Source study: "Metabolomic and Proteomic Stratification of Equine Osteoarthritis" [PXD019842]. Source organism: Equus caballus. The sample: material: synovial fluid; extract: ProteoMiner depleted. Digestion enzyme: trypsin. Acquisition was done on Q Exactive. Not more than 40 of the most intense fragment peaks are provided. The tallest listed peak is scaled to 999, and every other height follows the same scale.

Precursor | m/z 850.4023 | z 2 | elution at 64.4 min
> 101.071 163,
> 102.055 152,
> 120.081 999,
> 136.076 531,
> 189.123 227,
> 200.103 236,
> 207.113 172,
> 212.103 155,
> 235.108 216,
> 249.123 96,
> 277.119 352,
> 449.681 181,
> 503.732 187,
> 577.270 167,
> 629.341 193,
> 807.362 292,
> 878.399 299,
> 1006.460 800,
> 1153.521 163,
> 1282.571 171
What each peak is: y2 +LG (189.123) | b7 (807.362) | b8 +A (878.399) | b9 +Q (1006.460) | b9^2 (503.732) | b10 +F (1153.521) | b10^2 (577.270) | b11 +E (1282.571) | internal AQ (200.103) | internal FE-CO (249.123) | internal FE (277.119) | immonium Q (101.071) | immonium E (102.055) | immonium F (120.081) | immonium Y (136.076)
Peptide: DSGREYVAQFEASALG
Confidence: highly likely, 90%
Precursor error: +3.0 ppm | Matched intensity: 84% | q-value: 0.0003 | Protein: Apolipoprotein A-I (APOA1, A0A9L0RR06) | Residues: 47-62 | Species: Equus caballus | Cleavage: one end was not made by the enzyme